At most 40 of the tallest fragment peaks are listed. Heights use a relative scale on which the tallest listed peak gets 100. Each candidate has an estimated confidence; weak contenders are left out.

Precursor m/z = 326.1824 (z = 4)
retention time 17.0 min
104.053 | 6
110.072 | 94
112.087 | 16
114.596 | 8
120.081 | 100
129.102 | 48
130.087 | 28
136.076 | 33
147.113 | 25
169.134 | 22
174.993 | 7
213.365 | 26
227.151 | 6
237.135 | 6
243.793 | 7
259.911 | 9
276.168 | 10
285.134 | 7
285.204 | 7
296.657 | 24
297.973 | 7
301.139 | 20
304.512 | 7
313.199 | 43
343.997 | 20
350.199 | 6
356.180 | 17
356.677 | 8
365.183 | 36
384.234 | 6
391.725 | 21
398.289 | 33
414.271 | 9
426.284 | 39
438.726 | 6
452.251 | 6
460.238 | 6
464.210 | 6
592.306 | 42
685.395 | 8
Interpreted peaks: 110.072 [immonium H], 112.087 [immonium R-NH3], 120.081 [b2-NH3++], 129.102 [y1-H2O], 130.087 [y1-NH3], 147.113 [y1], 243.793 [y6+++], 285.134 [internal FH], 285.204 [a3], 296.657 [y5++], 313.199 [b3], 356.180 [y6-H2O++], 356.677 [y6-NH3++], 365.183 [y6++], 398.289 [a4], 426.284 [b4], 592.306 [y5]
Putative peptide: RVGLFHSDRSK - near certain, 99%
Formula: C56H92N20O16; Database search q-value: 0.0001; Source protein: Polyhomeotic-like protein 2 (Phc2, Q9QWH1); Taxon: Mus musculus

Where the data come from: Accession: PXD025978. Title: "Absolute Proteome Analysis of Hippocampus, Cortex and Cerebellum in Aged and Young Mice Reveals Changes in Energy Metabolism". The sample was sourced from Mus musculus. The sample: strain: C57BL/10J; extract: SDS lysate, MED FASP LysC and trypsin digest. The enzyme used for digestion was trypsin. Run on Q Exactive HF, fragmented with HCD.